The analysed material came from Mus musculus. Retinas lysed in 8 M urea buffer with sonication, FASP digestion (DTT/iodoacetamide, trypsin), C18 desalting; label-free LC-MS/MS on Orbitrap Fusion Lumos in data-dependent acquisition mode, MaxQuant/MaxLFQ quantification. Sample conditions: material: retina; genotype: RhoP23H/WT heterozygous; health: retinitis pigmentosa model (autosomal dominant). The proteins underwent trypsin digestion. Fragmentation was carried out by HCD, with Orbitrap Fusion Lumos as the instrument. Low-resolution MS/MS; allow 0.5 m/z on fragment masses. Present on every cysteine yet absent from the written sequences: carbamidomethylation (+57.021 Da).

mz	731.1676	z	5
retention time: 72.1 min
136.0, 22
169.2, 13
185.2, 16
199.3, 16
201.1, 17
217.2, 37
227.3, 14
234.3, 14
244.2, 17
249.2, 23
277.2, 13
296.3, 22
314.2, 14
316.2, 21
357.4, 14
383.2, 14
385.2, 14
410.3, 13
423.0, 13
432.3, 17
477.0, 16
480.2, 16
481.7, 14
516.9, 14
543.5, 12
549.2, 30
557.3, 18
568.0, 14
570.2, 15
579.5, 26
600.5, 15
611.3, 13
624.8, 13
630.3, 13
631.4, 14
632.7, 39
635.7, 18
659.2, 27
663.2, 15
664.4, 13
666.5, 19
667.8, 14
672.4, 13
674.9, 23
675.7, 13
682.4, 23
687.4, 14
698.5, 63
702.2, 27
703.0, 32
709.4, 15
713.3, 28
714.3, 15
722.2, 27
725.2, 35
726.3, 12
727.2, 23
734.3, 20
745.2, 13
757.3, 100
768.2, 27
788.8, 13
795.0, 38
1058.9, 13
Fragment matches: y2 = 234.3; y6 = 725.2; b5 = 549.2; y2-NH3 = 217.2; imm Y = 136.0; y6 iso1 = 726.3
Match: YPSSNPESPVVILYSEIGHEEFSNIHHQLISK picked at isotope +1, very low, 15% or YPSSNPESPVVILYSEIGHEEFSNIHHQ(deam)LISK, very low, 10% or YPSSNPESPVVILYSEIGHEEFSN(deam)IHHQLISK, very low, 10%
Precursor neutral mass: 3650.802 Da (M+1 peak)